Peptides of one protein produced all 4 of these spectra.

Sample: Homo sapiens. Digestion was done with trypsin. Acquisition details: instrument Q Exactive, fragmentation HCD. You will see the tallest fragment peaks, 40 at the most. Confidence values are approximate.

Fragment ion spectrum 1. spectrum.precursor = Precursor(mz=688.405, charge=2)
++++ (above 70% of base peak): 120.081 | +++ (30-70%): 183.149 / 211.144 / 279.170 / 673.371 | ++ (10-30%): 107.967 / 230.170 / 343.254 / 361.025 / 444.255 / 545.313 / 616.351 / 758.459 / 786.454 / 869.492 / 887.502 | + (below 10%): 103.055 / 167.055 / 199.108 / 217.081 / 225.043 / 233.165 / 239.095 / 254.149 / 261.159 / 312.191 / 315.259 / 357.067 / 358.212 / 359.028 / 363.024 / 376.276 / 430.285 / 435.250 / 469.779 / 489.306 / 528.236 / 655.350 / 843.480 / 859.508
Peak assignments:
imm(F): 120.081
internal PL-CO: 183.149
internal TP: 199.108
internal PL: 211.144
tag ion: 230.170
y2-H2O: 261.159
y2: 279.170
internal ITP: 312.191
a1: 315.259
b1: 343.254
internal PLF: 358.212
b2: 430.285
y4: 489.306
b3: 545.313
b4: 616.351
b5: 673.371
a6: 758.459
b6: 786.454
a7: 859.508
b7-H2O: 869.492
b7: 887.502
Best hit: [TMT6plex]-LSDAGITPLFL
Posterior probability: 99%

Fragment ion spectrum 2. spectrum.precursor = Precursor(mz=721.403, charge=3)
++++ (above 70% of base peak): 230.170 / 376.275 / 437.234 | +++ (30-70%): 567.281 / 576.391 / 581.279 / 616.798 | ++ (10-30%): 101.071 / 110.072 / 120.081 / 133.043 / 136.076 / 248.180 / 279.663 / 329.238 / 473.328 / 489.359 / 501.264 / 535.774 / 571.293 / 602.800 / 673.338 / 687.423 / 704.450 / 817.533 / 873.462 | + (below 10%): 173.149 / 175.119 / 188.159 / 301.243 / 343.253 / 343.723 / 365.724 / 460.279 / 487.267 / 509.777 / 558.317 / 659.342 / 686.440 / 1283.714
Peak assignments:
imm(Q): 101.071
imm(C(cam)): 133.043
tag ion: 230.170
b3++: 279.663
y4-H2O++: 343.723
y1: 376.275
b6++: 437.234
y2: 489.359
b7++: 501.264
b3: 558.317
y3: 576.391
b8++: 581.279
b9++: 616.798
b10++: 673.338
y4-H2O: 686.440
y4-NH3: 687.423
y4: 704.450
y5: 817.533
b6: 873.462
Best hit: [TMT6plex]-RGDSIDQC[Carbamidomethyl]ALIQSIK[TMT6plex]
Posterior probability: 99%

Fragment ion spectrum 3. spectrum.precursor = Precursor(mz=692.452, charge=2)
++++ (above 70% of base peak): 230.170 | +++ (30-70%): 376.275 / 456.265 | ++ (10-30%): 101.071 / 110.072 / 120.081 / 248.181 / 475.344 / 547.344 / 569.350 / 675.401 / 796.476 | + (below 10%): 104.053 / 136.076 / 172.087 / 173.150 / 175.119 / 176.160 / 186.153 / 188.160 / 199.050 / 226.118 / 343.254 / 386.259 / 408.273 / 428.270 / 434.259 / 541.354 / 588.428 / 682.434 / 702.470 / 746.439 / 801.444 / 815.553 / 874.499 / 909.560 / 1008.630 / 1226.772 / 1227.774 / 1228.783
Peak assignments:
tag ion: 230.170
y1: 376.275
a2: 428.270
b2: 456.265
y2: 475.344
a3: 541.354
b3: 569.350
y3: 588.428
b4: 682.434
y4: 702.470
b5: 796.476
y5: 815.553
b6: 909.560
b7: 1008.630
Best hit: [TMT6plex]-PEILNLVK[TMT6plex]
Posterior probability: 99%

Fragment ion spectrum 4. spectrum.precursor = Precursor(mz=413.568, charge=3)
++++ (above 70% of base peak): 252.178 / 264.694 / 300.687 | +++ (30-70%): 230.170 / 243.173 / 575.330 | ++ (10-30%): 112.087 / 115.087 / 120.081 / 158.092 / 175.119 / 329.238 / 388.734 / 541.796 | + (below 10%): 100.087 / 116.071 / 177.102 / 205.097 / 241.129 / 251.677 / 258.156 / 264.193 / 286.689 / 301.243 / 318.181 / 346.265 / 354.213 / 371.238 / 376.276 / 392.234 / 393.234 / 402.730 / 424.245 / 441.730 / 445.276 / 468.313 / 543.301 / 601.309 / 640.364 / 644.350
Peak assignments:
imm(R-NH3): 112.087
imm(F): 120.081
y1-NH3: 158.092
y1: 175.119
tag ion: 230.170
b2++: 243.173
y2-CH4SO: 258.156
b3++: 300.687
a1: 301.243
internal GFL: 318.181
b1: 329.238
y3-CH4SO: 371.238
precursor-CH4SO+++: 392.234
b5++: 402.730
b2-NH3: 468.313
y5-CH4SO: 575.330
b4-NH3: 640.364
Best hit: [TMT6plex]-VRN[Deamidated]GFLM[Oxidation]R
Posterior probability: 98%

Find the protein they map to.
Collagen alpha-3(VI) chain (COL6A3, P12111).